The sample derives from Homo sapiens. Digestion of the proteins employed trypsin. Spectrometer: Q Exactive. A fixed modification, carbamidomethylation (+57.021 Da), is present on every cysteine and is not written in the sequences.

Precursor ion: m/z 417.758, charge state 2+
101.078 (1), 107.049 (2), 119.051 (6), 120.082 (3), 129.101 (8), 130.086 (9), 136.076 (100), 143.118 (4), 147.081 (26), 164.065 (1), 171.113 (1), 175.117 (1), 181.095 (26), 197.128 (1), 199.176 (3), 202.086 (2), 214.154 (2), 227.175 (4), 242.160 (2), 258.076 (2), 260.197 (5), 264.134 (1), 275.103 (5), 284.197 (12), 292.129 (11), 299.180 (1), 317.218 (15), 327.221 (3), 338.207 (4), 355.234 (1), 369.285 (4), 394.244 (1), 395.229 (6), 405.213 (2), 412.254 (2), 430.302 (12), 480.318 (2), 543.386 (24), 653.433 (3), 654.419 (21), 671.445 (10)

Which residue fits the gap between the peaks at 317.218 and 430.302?
The gap is 113.084, which matches leucine or isoleucine (L/I), residue mass 113.084.

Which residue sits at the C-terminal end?
K = lysine.

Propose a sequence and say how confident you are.
YQLLGIK, secure

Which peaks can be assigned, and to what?
y_1-H2O = 129.101, y_1-NH3 = 130.086, immonium Y = 136.076, LG-CO internal = 143.118, LG internal = 171.113, LL internal = 227.175, y_2 = 260.197, a_2 = 264.134, b_2-NH3 = 275.103, LLG internal = 284.197, b_2 = 292.129, y_3 = 317.218, QLL internal = 355.234, b_3 = 405.213, QLLG internal = 412.254, y_4 = 430.302, y_5 = 543.386, y_6-NH3 = 654.419, y_6 = 671.445

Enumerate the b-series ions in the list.
b2 and b3.

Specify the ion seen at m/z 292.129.
The ion b_2 accounts for m/z 292.129: the first 2 residues (YQ), charge 1+.

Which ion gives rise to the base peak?
m/z 136.076 = immonium Y; the immonium ion of tyrosine.

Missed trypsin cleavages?
None.